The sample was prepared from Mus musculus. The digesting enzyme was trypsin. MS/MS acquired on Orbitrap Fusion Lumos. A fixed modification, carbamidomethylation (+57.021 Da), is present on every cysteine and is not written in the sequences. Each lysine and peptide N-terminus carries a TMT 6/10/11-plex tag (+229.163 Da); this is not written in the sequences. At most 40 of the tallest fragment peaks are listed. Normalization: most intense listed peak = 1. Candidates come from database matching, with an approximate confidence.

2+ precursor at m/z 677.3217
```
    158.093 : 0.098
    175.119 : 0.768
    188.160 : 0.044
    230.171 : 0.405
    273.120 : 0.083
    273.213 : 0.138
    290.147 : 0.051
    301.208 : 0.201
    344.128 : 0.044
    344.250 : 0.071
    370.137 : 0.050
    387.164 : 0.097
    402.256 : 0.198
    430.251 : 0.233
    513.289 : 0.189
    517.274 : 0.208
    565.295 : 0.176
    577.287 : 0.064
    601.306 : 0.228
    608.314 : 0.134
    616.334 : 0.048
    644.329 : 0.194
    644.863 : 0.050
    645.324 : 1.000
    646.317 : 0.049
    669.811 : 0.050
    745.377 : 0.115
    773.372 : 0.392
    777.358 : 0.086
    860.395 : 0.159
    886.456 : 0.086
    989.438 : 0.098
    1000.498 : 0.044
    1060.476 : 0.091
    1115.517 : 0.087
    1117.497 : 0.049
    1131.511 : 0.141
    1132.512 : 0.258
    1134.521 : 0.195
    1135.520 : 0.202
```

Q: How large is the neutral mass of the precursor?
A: It comes to 1352.629 Da, via (m/z − 1.00728) × 2.

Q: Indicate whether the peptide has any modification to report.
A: Yes. The peptide carries the following: oxidation on M3.

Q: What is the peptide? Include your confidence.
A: AEM(ox)MELNDR (confidence 0.99)

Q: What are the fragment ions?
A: y1-NH3 at 158.093; y1 at 175.119; intact tag at 230.171; y2-NH3 at 273.120; a1 at 273.213; y2 at 290.147; b1 at 301.208; y3-NH3 at 387.164; a2 at 402.256; b2 at 430.251; b3-CH4SO at 513.289; y4 at 517.274; b3 at 577.287; b4-CH4SO at 644.329; parent-CH4SO++ at 645.324; y5 at 646.317; b5-CH4SO at 773.372; y6 at 777.358; y7-CH4SO at 860.395; b6-CH4SO at 886.456; y8-CH4SO at 989.438; b7-CH4SO at 1000.498

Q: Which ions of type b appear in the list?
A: b1, b2 and b3.